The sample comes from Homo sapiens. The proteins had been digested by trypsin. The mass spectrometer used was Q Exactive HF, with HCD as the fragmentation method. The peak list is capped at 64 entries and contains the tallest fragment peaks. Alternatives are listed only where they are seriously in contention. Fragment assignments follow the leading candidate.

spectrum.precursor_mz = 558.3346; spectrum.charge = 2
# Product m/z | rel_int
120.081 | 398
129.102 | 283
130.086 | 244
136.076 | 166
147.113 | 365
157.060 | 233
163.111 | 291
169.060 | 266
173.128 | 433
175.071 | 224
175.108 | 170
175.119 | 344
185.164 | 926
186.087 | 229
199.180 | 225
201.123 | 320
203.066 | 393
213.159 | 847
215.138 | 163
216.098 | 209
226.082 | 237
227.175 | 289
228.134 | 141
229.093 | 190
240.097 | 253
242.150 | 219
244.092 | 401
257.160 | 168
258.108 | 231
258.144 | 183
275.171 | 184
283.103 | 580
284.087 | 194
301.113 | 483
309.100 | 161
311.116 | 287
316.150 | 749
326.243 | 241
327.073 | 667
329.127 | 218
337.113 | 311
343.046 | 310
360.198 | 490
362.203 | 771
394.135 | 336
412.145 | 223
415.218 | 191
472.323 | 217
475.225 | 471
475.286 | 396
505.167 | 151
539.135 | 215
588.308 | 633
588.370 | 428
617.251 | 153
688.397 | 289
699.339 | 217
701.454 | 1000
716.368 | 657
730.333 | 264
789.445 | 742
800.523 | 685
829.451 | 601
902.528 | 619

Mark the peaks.
129.102: y1-H2O, 130.086: y1-NH3, 147.113: y1, 175.071: a2, 203.066: b2, 257.160: y2-H2O, 258.144: y2-NH3, 275.171: y2, 316.150: b3, 326.243: IVL internal, 362.203: y3, 415.218: b4, 475.286: y4, 588.370: y5, 701.454: y6, 800.523: y7

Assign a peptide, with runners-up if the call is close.
SDIVLLLSQK, 99%

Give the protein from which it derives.
Tyrosine-protein kinase Fer (FER, P16591), residues 348 to 357.

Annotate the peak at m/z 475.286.
Identity of m/z 475.286: y4 - the last 4 residues (LSQK), charge 1+.

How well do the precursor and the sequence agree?
Theoretical m/z 558.3372; mass error -4.6 ppm.